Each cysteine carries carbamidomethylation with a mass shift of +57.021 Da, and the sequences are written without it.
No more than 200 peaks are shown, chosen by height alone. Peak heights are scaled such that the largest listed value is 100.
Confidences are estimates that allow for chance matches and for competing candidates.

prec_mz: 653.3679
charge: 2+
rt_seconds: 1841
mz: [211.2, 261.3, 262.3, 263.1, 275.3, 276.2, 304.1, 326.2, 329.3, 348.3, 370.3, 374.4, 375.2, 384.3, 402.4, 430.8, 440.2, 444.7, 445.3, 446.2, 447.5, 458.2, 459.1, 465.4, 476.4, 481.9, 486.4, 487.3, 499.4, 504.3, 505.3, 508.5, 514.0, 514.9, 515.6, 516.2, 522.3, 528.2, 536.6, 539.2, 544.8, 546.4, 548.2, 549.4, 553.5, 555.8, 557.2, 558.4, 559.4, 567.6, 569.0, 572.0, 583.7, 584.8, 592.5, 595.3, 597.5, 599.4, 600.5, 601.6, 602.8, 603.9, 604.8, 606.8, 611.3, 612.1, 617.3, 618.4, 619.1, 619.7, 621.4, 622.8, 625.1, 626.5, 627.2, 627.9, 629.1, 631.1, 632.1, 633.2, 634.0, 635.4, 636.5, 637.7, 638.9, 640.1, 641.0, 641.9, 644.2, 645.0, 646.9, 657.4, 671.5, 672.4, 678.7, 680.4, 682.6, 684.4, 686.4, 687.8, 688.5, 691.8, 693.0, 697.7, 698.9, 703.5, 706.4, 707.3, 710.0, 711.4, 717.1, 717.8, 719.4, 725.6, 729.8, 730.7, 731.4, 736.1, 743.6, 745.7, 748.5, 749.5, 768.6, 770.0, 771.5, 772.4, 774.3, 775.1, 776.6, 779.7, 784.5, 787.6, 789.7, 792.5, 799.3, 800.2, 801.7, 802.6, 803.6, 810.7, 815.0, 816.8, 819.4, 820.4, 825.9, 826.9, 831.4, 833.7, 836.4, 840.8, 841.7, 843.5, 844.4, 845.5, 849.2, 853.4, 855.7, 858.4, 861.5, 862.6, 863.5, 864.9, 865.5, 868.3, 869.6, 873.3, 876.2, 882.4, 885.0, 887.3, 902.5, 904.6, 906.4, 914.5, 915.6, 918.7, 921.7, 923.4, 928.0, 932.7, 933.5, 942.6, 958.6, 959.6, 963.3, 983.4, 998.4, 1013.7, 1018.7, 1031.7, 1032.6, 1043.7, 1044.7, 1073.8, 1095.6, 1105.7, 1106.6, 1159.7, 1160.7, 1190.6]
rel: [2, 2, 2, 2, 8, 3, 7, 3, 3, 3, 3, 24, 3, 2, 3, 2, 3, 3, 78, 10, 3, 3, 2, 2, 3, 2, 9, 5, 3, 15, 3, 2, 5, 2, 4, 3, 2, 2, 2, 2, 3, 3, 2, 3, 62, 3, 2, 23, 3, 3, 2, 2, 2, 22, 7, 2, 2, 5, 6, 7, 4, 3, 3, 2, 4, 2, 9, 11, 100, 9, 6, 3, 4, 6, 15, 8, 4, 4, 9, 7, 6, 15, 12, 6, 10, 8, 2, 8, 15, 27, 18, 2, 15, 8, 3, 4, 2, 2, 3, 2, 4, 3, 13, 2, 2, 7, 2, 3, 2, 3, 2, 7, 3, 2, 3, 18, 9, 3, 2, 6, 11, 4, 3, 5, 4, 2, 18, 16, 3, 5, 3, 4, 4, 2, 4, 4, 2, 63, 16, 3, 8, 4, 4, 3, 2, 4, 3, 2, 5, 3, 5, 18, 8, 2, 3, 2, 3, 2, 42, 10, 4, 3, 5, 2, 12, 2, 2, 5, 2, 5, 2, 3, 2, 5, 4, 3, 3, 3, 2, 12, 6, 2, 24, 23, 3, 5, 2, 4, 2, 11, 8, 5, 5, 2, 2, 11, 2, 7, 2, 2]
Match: SIM(ox)GVMILAVQK
Confidence: 0.99
PTMs: oxidation on M3
Molecular formula: C57H104N14O16S2
Monoisotopic mass: 1304.7196 Da
Precursor error: +1.2 ppm
Matched intensity: 39%
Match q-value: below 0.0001
Stretches of unproven order: S1-I2, G4-V5
Fragment assignments: y2 at 275.3 | b3 at 348.3 | y3 at 374.4 | y3 iso1 at 375.2 | y4 at 445.3 | y4 iso1 at 446.2 | b5-18 at 486.4 | b5 at 504.3 | b5 iso1 at 505.3 | y10^2 at 553.5 | y5 at 558.4 | y5 iso1 at 559.4 | b6-18 at 617.3 | b6 at 635.4 | y6 at 671.5 | y6 iso1 at 672.4 | b7 at 748.5 | b7 iso1 at 749.5 | y7 at 802.6 | y7 iso1 at 803.6 | b8-18 at 843.5 | b8-18 iso1 at 844.4 | b8 at 861.5 | b8 iso1 at 862.6 | b9-18 at 914.5 | b9 at 932.7 | b9 iso1 at 933.5 | y9 at 958.6 | b10 at 1031.7 | b10 iso1 at 1032.6 | y10 at 1105.7 | y10 iso1 at 1106.6 | b11 at 1159.7 | b11 iso1 at 1160.7

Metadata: The sample analysed here came from Eubacterium limosum. Experimental condition: strain: ATCC 8486; material: cells; medium: defined medium with 50 mM proline betaine; treatment: growth substrate proline betaine. Proteolytic enzyme: trypsin. The spectra were recorded on Orbitrap Fusion. Fragment m/z values are accurate only to about 0.5.